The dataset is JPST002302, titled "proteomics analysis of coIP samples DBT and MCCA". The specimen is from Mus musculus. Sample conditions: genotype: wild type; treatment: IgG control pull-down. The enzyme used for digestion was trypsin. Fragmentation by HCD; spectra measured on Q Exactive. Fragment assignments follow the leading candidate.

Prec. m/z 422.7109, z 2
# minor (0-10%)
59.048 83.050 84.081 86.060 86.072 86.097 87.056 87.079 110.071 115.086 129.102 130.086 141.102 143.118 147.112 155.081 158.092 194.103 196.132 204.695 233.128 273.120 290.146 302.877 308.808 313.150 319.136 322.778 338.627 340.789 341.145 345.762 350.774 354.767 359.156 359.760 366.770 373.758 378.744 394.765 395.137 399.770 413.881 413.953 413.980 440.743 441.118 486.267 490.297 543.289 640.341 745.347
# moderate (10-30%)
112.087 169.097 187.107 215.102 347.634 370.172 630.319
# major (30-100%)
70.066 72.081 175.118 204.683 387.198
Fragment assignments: imm(V) = 72.081, y(3) = 387.198, y(1) = 175.118, imm(P) = 70.066, y(6) = 630.319, a(2) = 187.107, b(2) = 215.102, y(3)-17 = 370.172, imm(R-17) = 112.087, y(7) = 745.347, y(5) = 543.289, y(4) = 486.267, b(4)-18 = 341.145, y(1)-17 = 158.092, b(4) = 359.156, y(2)-17 = 273.120, y(2) = 290.146
Proposed sequence: VDSGVPDR, probability 0.99
PTMs: none
Elemental formula: C34H57N11O14
Mass error: -1.7 ppm
Explained intensity: 61%
Species: Mus musculus